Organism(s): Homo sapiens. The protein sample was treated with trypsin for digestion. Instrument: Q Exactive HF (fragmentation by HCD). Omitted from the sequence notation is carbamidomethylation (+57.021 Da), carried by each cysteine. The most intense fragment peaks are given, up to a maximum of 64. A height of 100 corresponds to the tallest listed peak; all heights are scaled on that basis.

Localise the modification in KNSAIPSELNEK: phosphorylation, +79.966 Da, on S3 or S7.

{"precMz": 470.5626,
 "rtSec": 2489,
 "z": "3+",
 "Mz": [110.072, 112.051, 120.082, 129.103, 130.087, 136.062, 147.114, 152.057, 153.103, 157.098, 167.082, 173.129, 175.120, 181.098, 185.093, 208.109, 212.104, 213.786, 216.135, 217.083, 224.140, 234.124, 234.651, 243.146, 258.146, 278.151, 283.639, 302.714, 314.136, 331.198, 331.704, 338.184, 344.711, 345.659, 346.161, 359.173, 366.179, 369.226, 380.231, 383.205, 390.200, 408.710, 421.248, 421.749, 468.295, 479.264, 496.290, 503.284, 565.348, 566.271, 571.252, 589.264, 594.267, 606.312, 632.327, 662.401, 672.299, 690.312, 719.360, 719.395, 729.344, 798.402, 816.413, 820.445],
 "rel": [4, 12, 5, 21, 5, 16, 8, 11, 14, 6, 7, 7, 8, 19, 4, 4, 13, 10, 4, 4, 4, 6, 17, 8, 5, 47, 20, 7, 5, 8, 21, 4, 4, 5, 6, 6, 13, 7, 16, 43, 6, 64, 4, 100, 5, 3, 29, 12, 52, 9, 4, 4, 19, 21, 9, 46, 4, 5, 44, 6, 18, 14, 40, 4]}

Modification at S3 explains y7++ at 408.710, y6+ at 719.360 and y7+ at 816.413; modification at S7 does not. The modified residue is S3: KNS[+79.9663]AIPSELNEK.

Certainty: confident, 99%
Assigned peaks:
147.114,y1+
390.200,y3+
503.284,y4+
632.327,y5+
719.360,y6+
816.413,y7+
408.710,y7++
243.146,b2+
594.267,b5+
346.161,b6++
129.103,y1-H2O+
130.087,y1-NH3+
258.146,y2-H2O+
798.402,y7-H2O+
383.205,b4-H3PO4+
496.290,b5-H3PO4+
566.271,a5+
314.136,internal PSE